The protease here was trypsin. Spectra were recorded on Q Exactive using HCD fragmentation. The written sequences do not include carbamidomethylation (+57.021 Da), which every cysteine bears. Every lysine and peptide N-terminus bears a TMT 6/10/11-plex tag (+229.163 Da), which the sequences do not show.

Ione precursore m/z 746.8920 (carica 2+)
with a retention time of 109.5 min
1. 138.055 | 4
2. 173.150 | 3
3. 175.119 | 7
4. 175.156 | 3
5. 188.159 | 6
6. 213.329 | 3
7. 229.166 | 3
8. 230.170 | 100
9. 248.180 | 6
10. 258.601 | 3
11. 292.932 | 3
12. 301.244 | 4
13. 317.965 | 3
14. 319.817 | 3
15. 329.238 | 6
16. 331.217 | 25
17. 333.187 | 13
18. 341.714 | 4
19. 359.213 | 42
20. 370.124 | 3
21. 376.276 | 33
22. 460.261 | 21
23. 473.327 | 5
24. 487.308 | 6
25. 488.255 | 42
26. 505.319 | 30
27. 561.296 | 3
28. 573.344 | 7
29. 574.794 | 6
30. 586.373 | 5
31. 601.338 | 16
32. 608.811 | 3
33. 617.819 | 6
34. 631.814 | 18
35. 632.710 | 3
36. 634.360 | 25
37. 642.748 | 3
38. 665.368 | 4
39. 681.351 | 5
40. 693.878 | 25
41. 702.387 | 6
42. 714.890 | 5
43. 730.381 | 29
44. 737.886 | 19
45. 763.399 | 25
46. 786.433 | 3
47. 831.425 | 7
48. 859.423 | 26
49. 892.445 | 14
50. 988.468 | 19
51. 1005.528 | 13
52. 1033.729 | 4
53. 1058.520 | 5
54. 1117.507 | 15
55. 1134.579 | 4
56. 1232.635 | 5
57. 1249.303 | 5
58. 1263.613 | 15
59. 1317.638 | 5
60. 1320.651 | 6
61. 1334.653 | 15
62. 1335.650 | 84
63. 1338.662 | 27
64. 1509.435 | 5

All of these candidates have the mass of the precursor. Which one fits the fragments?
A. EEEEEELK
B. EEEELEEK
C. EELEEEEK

C
The b and y ion matches total 6 for A, 10 for B and 14 for C.

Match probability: 0.99
Peak labels: [(230.170, "whole tag"), (331.217, "a1"), (359.213, "b1"), (376.276, "y1"), (460.261, "a2"), (487.308, "y2-H2O"), (488.255, "b2"), (505.319, "y2"), (573.344, "a3"), (601.338, "b3"), (634.360, "y3"), (702.387, "a4"), (730.381, "b4"), (737.886, "precursor-H2O++"), (763.399, "y4"), (831.425, "a5"), (859.423, "b5"), (892.445, "y5"), (988.468, "b6"), (1005.528, "y6"), (1117.507, "b7"), (1134.579, "y7")]